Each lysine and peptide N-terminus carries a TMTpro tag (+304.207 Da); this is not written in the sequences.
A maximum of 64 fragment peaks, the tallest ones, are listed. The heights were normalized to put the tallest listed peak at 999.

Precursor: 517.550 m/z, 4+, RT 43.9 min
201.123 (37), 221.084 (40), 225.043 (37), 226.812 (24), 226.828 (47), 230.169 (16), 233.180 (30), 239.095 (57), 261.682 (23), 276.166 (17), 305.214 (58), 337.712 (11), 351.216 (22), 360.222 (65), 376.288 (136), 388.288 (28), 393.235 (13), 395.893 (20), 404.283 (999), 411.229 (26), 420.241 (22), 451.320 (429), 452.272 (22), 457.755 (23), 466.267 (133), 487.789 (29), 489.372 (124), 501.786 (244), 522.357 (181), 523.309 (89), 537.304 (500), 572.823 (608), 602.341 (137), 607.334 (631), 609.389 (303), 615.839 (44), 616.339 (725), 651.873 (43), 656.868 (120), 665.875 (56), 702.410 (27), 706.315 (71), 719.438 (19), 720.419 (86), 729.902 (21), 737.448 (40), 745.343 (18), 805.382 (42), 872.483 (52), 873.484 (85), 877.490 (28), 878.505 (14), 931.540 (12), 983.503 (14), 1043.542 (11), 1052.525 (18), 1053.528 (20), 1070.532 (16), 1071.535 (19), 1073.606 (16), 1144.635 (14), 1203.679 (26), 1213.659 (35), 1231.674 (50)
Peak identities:
451.32,y(1)
522.36,y(2)
261.68,y(2) 2+
609.39,y(3)
737.45,y(4)
466.27,b(5) 2+
501.79,b(6) 2+
1073.61,b(7)
537.30,b(7) 2+
1144.64,b(8)
572.82,b(8) 2+
1231.67,b(9)
616.34,b(9) 2+
665.88,b(10) 2+
729.90,b(11) 2+
719.44,y(4)-H2O
720.42,y(4)-NH3
360.22,y(4)-H2O 2+
393.24,b(4)-NH3 2+
457.76,b(5)-NH3 2+
1213.66,b(9)-H2O
607.33,b(9)-H2O 2+
656.87,b(10)-H2O 2+
1203.68,a(9)
305.21,cleaved tag
Sequence: RLNNEAAASVQSAK
Confidence in the match: 99%
Formula: C75[13C]14H153N23[15N]4O28
Explained intensity: 64%
Cleavages seen: 9 of 13
Protein match: Uncharacterized protein (Bd3702, Q6MH56)
Measured neutral mass: 2066.171 Da
Order taken from the database: R1-E5

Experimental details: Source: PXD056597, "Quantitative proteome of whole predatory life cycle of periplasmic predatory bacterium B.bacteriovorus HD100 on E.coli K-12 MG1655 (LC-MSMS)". The material is from Bdellovibrio bacteriovorus HD100. Sample details: strain: HD100 and K-12 MG1655; material: cell pellet; genotype: wild type; medium: Ca/HEPES buffer. The digesting enzyme was trypsin. The peptides were measured on Orbitrap Fusion Lumos.